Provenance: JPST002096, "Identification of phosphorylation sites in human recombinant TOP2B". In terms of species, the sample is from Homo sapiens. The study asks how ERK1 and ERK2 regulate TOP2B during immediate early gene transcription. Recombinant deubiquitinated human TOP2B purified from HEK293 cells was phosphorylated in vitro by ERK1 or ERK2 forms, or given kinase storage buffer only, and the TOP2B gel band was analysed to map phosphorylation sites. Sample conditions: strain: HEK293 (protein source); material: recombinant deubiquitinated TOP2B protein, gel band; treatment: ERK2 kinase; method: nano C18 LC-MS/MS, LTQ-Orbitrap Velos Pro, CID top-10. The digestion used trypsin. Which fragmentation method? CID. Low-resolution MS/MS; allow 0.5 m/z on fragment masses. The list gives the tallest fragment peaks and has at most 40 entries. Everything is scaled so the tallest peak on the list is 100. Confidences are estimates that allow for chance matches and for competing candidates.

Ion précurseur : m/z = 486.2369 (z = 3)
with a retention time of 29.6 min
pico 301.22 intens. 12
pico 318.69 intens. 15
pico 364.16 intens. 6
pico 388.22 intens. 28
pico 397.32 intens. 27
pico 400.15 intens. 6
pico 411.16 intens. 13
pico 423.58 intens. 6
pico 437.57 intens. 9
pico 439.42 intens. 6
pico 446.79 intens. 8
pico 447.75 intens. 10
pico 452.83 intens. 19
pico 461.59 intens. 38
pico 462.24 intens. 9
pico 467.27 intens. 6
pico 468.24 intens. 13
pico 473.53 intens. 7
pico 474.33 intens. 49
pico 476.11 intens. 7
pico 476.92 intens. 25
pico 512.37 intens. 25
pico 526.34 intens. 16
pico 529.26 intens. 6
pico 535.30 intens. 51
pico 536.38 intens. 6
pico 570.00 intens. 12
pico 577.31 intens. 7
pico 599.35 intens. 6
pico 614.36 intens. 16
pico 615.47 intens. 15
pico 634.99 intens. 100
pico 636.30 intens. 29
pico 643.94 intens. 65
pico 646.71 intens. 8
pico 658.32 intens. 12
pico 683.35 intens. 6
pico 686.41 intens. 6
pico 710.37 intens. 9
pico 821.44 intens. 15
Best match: GLDKDEYTFSPGK
Confidence: near certain, 99%
PTMs: none
Theoretical neutral mass: 1455.6882 Da
Mass error: +0.5 ppm
Bonds covered: 8 of 12
Precursor neutral mass: 1455.689 Da
Peptide ends: one end was not made by the enzyme
Matched peaks: {"y3": 301.22, "y4": 388.22, "y5": 535.30, "y6": 636.30, "y6++": 318.69, "y7++": 400.15, "y11++": 643.94, "y12+++": 467.27, "b5": 529.26, "b6": 658.32, "b7": 821.44, "b7++": 411.16, "b8++": 461.59, "y10-H2O++": 577.31, "y11-H2O++": 634.99, "b4-NH3": 397.32, "b8-H2O++": 452.83, "b9-H2O++": 526.34, "b10-H2O++": 570.00, "y5 isotope": 536.38}